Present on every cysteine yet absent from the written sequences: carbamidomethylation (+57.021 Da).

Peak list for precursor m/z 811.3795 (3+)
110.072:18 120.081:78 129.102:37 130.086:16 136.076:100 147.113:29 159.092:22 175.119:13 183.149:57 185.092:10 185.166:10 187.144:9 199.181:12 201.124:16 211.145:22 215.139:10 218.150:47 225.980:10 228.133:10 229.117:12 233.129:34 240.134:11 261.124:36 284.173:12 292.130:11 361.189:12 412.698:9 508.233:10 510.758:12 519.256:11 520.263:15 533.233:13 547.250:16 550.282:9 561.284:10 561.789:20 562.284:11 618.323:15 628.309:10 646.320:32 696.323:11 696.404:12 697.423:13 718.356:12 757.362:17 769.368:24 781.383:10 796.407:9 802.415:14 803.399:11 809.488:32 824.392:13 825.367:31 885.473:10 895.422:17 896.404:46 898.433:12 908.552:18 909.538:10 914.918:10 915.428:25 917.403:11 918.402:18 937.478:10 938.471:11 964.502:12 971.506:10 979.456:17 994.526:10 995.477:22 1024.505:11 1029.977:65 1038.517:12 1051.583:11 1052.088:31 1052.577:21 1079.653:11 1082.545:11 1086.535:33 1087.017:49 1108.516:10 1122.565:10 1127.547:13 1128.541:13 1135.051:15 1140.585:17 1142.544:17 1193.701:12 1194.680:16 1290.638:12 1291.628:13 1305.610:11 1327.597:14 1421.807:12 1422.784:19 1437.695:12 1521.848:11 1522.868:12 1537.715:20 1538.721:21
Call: not identified

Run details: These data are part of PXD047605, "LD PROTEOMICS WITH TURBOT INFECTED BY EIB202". The origin of the sample is Scophthalmus maximus. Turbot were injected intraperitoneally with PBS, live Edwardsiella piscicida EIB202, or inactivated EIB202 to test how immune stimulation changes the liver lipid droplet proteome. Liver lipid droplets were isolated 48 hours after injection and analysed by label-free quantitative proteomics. Conditions of this sample: material: liver lipid droplets; time: 48 hours post-injection; treatment: PBS injection (control). Protease: trypsin. Fragment spectra were generated by HCD and measured on Q Exactive HF.